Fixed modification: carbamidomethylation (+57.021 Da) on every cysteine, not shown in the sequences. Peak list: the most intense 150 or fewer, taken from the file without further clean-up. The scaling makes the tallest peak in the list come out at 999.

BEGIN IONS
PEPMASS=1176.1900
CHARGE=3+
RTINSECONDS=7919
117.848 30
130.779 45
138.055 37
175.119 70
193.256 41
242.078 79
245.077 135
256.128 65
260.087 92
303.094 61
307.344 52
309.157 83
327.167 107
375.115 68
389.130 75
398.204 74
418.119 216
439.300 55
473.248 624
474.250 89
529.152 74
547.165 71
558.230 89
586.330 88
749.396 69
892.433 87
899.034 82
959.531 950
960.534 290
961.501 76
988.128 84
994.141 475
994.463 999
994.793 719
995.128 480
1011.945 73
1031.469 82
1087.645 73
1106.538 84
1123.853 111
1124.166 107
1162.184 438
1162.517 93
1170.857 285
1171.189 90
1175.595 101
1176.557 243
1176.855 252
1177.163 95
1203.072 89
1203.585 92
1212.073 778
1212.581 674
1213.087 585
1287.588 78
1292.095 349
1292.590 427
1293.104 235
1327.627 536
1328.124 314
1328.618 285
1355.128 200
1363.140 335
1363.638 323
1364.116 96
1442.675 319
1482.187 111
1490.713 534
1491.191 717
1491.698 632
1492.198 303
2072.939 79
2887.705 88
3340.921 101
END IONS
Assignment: [Carbamyl]-DGSDEPGTAACPNGSFHCTNTGYKPLYIPSNR
Estimated confidence: 0.90
Monoisotopic mass: 3525.5314 Da
Share of listed intensity explained: 51%
Order not fixed by the main ion series: D1-S3, P6-T8, P12-N13, G14-H17, C18-Y23, P25-L26, P29-N31
Matched peaks:
175.119 y1+
242.078 int(GSD-H2O)
245.077 int(DE)
256.128 int(PGT)
260.087 int(GSD)
303.094 b3+
327.167 int(PGTA)
389.130 int(GSDE)
398.204 int(PGTAA)
418.119 b4+
473.248 y4+
474.250 y4+ isotope
529.152 b5-H2O+
547.165 b5+
586.330 y5+
749.396 y6+
892.433 y15++
959.531 y8+
960.534 y8+ isotope
1087.645 y9+
1106.538 y19++
1203.072 y21-H2O++
1212.073 y21++
1212.581 y21++ isotope
1213.087 y21++ 2nd isotope
1292.095 y22++
1292.590 y22++ isotope
1327.627 y23++
1328.124 y23++ isotope
1328.618 y23++ 2nd isotope
1363.140 y24++
1363.638 y24++ isotope
1482.187 y27-NH3++
1490.713 y27++

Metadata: The analysed material came from Homo sapiens. Conditions of this sample: strain: HEK293T; material: cells; method: Q Exactive, data-dependent MS/MS. Proteolysis: trypsin. Spectra were acquired by HCD fragmentation.